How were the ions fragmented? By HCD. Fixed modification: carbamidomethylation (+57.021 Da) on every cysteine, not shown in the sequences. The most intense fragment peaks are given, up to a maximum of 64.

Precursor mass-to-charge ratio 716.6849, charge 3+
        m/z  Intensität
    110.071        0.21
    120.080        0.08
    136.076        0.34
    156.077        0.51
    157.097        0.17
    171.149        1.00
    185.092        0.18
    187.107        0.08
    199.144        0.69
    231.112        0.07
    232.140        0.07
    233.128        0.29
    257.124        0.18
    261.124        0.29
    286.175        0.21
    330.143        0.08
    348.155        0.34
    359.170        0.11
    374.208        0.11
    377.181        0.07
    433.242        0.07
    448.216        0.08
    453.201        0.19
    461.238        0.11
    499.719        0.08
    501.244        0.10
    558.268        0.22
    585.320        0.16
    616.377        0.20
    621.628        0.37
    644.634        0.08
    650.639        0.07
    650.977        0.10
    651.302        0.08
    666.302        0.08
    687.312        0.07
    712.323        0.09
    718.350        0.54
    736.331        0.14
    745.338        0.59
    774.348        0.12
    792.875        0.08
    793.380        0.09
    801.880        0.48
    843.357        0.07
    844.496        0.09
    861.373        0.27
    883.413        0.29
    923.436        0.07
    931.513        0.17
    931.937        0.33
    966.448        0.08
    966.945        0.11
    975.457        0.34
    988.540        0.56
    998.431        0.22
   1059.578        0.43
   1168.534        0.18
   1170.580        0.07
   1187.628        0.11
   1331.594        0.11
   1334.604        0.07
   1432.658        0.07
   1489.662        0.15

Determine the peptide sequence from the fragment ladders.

The precursor at m/z 716.6849 with charge 3+ has a neutral mass of 2147.033 Da.

The y series goes from the C-terminus, and its starting value is water plus a proton (19.018):
y1 156.077: +137.059 = H
y2 257.124: +101.047 = T
y4 501.244: +244.120 = a gap that may be F + P, or L/I + M (this step gives no order)
y5 558.268: +57.024 = G
y6 687.312: +129.044 = E
y7 774.348: +87.036 = S
y8 861.373: +87.025 = S
y9 998.431: +137.058 = H
y11 1168.534: +170.103 = a gap that may be A + V, or G + L/I (this step gives no order)
y12 1331.594: +163.060 = Y
y13 1432.658: +101.064 = T
y14 1489.662: +57.004 = G
Last y ion to MH+: 658.38 = a gap, left open

b fragments, read from the N-terminus, starting with one proton (1.007):
b2 199.144: +198.137 = tentatively V + V
b3 286.175: +87.031 = S

Between the cleavages of b 286.175 and y 1489.662, by the precursor mass: 373.21 = a gap, left open

What the steps support is {198.137}S{373.21}GTY{170.103}HSSEG{244.120}TH; they leave the rest open.

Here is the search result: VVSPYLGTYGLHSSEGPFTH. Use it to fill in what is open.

- VV: calculated 198.137, observed 198.137
- PYL: calculated 373.200, observed 373.21
- GL: calculated 170.106, observed 170.103
- PF: calculated 244.121, observed 244.120
Whole peptide: calculated 2147.032 Da, measured 2147.033.

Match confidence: secure
Annotated peaks:
- 110.071: imm(H)
- 120.080: imm(F)
- 136.076: imm(Y)
- 156.077: y1
- 157.097: int. SP-CO
- 171.149: a2
- 185.092: int. SP
- 187.107: int. VS
- 199.144: b2
- 233.128: int. PY-CO
- 257.124: y2
- 261.124: int. PY
- 286.175: b3
- 330.143: int. SPY-H2O
- 348.155: int. SPY
- 374.208: int. PYL
- 461.238: int. SPYL
- 499.719: y9++
- 501.244: y4
- 558.268: y5
- 621.628: y17+++
- 650.639: y18+++
- 650.977: y18+++ isotope
- 666.302: y12++
- 687.312: y6
- 736.331: y14-H2O++
- 745.338: y14++
- 774.348: y7
- 792.875: y15-H2O++
- 793.380: y15-H2O++ isotope
- 801.880: y15++
- 843.357: y8-H2O
- 861.373: y8
- 883.413: y16++
- 931.937: y17++
- 966.448: y18-H2O++
- 966.945: y18-H2O++ isotope
- 975.457: y18++
- 998.431: y9
- 1168.534: y11
- 1331.594: y12
- 1432.658: y13
- 1489.662: y14